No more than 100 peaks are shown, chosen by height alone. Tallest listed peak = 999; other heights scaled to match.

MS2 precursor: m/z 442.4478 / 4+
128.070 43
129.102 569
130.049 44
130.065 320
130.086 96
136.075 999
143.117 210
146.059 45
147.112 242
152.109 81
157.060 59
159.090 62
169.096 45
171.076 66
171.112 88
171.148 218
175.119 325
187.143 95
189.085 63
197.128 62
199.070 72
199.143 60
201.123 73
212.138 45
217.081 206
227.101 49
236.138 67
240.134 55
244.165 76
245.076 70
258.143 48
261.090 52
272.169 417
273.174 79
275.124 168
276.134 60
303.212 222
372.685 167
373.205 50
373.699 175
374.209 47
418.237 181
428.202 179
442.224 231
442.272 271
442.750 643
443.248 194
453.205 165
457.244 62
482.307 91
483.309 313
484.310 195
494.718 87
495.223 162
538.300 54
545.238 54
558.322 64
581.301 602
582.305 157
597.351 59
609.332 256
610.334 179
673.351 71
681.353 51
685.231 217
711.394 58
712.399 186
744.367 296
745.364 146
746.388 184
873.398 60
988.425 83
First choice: M[Oxidation]KTWDTDEYYDRK
ID confidence: 99%
Other candidates: none
Modifications: oxidation on M1
Molecular formula: C77H111N19O27S
Precursor mass error: +0.2 ppm
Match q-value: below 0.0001
Neutral mass: 1765.762 Da
Marked peaks: [(129.10, "y1-H2O"), (130.09, "y1-NH3"), (136.08, "imm Y"), (147.11, "y1"), (152.11, "y2²⁺"), (159.09, "imm W"), (212.14, "b2-CH4SO"), (276.13, "b2"), (303.21, "y2"), (372.69, "y5²⁺"), (418.24, "y3"), (428.20, "y6-H2O²⁺"), (494.72, "y7²⁺"), (545.24, "y8²⁺"), (581.30, "y4"), (582.31, "y4+i"), (744.37, "y5"), (745.36, "y5+i"), (873.40, "y6"), (988.43, "y7")]

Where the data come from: Sample organism: Saccharomyces cerevisiae. The proteins had been digested by trypsin. MS instrument: Q Exactive.